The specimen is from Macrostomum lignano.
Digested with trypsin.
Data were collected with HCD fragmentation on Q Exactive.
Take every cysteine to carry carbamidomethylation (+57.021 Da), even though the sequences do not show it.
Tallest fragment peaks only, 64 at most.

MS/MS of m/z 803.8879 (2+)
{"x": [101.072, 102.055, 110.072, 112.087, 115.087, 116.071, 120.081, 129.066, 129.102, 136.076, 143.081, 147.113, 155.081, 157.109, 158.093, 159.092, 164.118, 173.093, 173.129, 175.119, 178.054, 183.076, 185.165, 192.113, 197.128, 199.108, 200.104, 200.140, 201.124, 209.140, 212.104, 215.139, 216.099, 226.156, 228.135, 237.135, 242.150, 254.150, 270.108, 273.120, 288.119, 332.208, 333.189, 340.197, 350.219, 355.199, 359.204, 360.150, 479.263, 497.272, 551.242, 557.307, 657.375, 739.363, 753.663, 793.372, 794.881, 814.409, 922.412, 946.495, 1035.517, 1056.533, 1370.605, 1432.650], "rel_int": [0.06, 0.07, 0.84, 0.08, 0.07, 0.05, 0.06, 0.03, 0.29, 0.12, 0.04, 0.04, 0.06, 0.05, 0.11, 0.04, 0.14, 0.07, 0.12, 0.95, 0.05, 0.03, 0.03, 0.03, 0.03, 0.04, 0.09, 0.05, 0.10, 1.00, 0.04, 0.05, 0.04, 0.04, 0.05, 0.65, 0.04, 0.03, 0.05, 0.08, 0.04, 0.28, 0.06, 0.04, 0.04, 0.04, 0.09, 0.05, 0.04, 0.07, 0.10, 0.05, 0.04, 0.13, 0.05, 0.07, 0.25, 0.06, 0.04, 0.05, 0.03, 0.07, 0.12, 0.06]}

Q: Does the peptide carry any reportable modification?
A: Nope.

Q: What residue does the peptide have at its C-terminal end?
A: It is arginine (R).

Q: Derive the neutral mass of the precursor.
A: A neutral mass of 1605.761 Da follows from (m/z − 1.00728) × 2.

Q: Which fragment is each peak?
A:
  175.119 y1
  794.881 precursor-H2O 2+
  739.363 y13 2+
  158.093 y1-NH3
  551.242 y5
  273.120 y2-NH3
  112.087 Imm-R-NH3
  793.372 y7
  102.055 a1
  173.093 a2
  1056.533 b9
  814.409 b7
  1432.650 b13
  101.072 Imm-Q
  157.109 y1-H2O
  360.150 y3-NH3
  557.307 b5
  270.108 b3-H2O
  288.119 b3
  922.412 y8
  183.076 b2-H2O

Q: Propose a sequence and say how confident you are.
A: EASLRQEIESSSDR
Match confidence: 0.99

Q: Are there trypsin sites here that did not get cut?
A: 1, on the C-terminal side of R5.

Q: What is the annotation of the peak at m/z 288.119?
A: The peak at m/z 288.119 comes from b3, that is, the first 3 residues (EAS), charge 1+.